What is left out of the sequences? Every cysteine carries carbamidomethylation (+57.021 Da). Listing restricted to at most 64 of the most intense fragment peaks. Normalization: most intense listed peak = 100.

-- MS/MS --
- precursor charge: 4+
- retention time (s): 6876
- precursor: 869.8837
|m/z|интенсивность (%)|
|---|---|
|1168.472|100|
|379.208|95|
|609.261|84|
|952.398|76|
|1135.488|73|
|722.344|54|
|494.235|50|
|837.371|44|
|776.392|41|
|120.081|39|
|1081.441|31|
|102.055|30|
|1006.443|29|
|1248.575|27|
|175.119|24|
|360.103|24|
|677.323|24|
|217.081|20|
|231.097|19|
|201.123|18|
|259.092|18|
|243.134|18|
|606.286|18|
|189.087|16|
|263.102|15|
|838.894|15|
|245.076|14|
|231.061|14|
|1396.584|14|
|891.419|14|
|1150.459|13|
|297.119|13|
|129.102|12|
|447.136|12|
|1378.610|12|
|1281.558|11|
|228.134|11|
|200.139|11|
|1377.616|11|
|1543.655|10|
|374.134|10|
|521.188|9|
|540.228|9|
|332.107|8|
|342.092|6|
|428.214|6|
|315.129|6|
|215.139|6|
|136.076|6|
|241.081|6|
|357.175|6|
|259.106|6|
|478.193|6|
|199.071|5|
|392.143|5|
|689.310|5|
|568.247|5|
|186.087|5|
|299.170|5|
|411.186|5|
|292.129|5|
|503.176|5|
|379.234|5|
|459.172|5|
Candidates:
1. KADYQAVDDEIEANLEEFDISEDDIDDGFR, probability 0.99
Molecular formula: C148H218N36O61
Monoisotopic mass: 3475.5063 Da
Precursor mass error: -0.2 ppm
Intensity explained: 96%
Backbone bonds with an ion: 21 of 29
Protein's organism: Homo sapiens
Stretches of unproven order: K1-A2, D3-Q5, A13-E17, G28-F29
Explained peaks: 102.055 (immonium E), 120.081 (immonium F), 136.076 (immonium Y), 175.119 (y1), 186.087 (internal AN), 189.087 (internal SE-CO), 199.071 (internal SE-H2O), 200.139 (b2), 201.123 (internal IS), 215.139 (internal EI-CO), 217.081 (internal SE), 228.134 (internal NL), 231.061 (internal DD), 231.097 (internal EE-CO), 241.081 (internal EE-H2O), 243.134 (internal EI), 245.076 (internal DE), 259.092 (internal EE), 263.102 (internal FD), 292.129 (internal YQ), 297.119 (internal EAN-H2O), 299.170 (internal QAV), 315.129 (internal EAN), 332.107 (internal SED), 342.092 (internal DDE-H2O), 357.175 (internal NLE), 360.103 (internal DDE), 374.134 (internal EFD-H2O), 379.208 (y3), 392.143 (internal EFD), 428.214 (internal IEAN), 447.136 (internal SEDD), 459.172 (internal VDDE), 478.193 (internal ADYQ), 494.235 (y4), 521.188 (internal EEFD), 568.247 (b10(2+)), 606.286 (b5), 609.261 (y5), 677.323 (b6), 689.310 (b12(2+)), 722.344 (y6), 776.392 (b7), 837.371 (y7), 891.419 (b8), 952.398 (y8), 1006.443 (b9), 1081.441 (y9), 1135.488 (b10), 1150.459 (y10-H2O), 1168.472 (y10), 1248.575 (b11), 1281.558 (y11), 1377.616 (b12), 1378.610 (b12 isotope), 1396.584 (y12), 1543.655 (y13)

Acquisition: Sample source (organism): Homo sapiens. Sample details: material: T lymphocyte nuclei; extract: TiO2 phosphopeptide enrichment; silac mix: resting vs IL-2 stimulated 5 min. Protease: trypsin. For these spectra the fragmentation method was HCD.